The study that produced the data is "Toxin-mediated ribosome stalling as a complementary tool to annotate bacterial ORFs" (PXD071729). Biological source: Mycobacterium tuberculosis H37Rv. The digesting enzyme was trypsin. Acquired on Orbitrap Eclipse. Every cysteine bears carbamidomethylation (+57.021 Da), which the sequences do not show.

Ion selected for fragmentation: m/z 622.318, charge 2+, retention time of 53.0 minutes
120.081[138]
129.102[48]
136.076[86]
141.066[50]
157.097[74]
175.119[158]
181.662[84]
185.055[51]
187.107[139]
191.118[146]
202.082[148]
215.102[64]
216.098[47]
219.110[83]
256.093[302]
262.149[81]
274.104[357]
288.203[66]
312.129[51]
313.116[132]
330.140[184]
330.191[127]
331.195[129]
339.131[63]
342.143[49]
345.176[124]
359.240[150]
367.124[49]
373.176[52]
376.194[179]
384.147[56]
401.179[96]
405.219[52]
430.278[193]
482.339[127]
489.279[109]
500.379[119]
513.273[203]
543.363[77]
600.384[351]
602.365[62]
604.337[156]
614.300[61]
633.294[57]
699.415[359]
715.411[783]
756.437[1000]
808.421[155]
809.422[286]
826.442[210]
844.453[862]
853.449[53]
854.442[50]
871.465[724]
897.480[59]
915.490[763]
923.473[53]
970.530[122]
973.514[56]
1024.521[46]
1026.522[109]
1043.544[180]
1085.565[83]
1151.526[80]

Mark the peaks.
b2-H2O+ 141.07, y1+ 175.12, b3-H2O+ 256.09, y2+ 262.15, b3+ 274.10, a4+ 345.18, b4+ 373.18, y3+ 376.19, y4+ 489.28, y5+ 602.37, y6+ 699.42, y7+ 756.44, y8-H2O+ 853.45, y8-NH3+ 854.44, y8+ 871.47, y9+ 970.53, y10+ 1085.57

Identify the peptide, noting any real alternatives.
ASDVN[+0.9840]GPLINSR
Reliability: confident
Lower-ranked matches: none found

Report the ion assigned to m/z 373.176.
That's b4+ at m/z 373.176, in other words the first 4 residues (ASDV), charge 1+.

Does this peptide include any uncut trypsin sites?
None were missed.